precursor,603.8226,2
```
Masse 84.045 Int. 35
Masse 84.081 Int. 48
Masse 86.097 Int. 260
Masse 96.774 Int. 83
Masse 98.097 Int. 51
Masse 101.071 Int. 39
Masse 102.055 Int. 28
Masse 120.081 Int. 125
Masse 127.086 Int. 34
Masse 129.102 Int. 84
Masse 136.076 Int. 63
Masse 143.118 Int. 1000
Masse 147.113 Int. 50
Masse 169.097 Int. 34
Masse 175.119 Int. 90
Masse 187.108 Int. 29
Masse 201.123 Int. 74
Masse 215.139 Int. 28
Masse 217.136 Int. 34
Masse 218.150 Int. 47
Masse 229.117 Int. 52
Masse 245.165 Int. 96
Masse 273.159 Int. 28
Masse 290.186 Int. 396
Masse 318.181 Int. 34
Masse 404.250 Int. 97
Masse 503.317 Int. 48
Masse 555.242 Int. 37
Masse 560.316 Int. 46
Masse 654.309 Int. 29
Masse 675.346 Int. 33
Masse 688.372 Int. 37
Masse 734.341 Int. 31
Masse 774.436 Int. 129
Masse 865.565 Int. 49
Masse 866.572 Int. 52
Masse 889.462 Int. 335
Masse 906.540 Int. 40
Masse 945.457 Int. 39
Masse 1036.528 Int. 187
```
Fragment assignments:
84.081,imm K-NH3
86.097,imm L/I
120.081,imm F
129.102,y1-H2O+
143.118,a1+
147.113,y1+
169.097,VS-H2O internal
187.108,VS internal
201.123,y2-NH3+
218.150,y2+
290.186,a2+
318.181,b2+
404.250,y4+
503.317,y5+
774.436,y8+
889.462,y9+
1036.528,y10+
Rank 1: [+57.0215]-LFDGDVVSVAK
Confidence: 0.90
Chemical formula: C54H87N13O18; Explained intensity: 74%; Bond coverage: 7 of 10; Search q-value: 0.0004; Residues the ladder does not order: G4-V6, S8-V9

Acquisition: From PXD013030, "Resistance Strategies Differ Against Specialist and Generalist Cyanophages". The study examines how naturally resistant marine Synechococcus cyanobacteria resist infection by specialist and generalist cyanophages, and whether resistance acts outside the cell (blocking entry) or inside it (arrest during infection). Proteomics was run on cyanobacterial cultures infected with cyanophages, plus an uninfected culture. Protein digestion was performed with trypsin. Instrument used: Q Exactive. Fragmentation used: HCD.